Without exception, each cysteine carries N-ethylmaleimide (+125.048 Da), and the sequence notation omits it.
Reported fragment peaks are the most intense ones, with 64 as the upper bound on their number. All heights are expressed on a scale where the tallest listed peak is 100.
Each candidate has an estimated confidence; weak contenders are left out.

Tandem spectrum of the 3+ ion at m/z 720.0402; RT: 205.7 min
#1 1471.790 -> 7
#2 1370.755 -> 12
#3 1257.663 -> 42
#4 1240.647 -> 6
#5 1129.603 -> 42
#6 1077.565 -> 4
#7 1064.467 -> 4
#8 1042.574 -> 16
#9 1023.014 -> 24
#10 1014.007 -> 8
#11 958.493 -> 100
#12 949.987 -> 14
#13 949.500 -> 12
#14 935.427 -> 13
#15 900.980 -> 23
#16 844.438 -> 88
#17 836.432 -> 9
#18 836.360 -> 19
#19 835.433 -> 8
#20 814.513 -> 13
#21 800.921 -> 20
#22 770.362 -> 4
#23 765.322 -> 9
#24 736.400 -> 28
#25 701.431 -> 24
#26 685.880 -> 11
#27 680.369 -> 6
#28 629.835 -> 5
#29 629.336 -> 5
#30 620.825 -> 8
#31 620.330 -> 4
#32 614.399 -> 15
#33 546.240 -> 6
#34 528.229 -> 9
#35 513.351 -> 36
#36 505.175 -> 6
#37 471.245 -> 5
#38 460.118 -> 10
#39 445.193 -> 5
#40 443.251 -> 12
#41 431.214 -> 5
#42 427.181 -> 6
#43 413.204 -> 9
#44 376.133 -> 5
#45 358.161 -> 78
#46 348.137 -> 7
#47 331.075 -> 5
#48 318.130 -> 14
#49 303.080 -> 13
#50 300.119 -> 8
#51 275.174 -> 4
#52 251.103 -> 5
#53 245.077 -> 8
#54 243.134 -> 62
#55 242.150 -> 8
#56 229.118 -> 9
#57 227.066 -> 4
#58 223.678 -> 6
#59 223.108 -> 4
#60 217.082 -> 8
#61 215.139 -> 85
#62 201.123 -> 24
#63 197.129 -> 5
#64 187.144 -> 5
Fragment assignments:
513.351 y_4
614.399 y_5
701.431 y_6
814.513 y_7
1042.574 y_8
1129.603 y_9
1257.663 y_10
629.336 y_10++
1370.755 y_11
685.880 y_11++
1471.790 y_12
736.400 y_12++
800.921 y_13++
844.438 y_14++
900.980 y_15++
958.493 y_16++
1023.014 y_17++
243.134 b_2
358.161 b_3
471.245 b_4
1240.647 y_10-NH3
620.330 y_10-H2O++
620.825 y_10-NH3++
835.433 y_14-H2O++
949.987 y_16-NH3++
1014.007 y_17-H2O++
770.362 b_7-H2O
215.139 a_2
443.251 a_4
201.123 internal-IS
217.082 internal-SE
227.066 internal-ED-H2O
229.118 internal-DI
242.150 internal-IQ
245.077 internal-ED
300.119 internal-SET-H2O
318.130 internal-SET
431.214 internal-ISET
445.193 internal-EDIS
629.835 y_10++ isotope
Putative peptide: LEDISETIQSCLSTPLRK, 0.99
Monoisotopic mass: 2157.0987 Da; Error: +0.0 ppm; Bonds covered: 14 of 17; Protein match: Serine/threonine-protein phosphatase 4 regulatory subunit 3 (flfl, Q9VFS5); Species: Drosophila melanogaster; Order not fixed by the main ion series: P15-K18

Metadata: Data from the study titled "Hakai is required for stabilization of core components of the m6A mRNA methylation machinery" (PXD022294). Species sampled: Drosophila melanogaster. The sample: strain: S2R+; material: cells; genotype: control knockdown (lacZ dsRNA). Digestion of the proteins employed trypsin. Setup: Q Exactive Plus, HCD.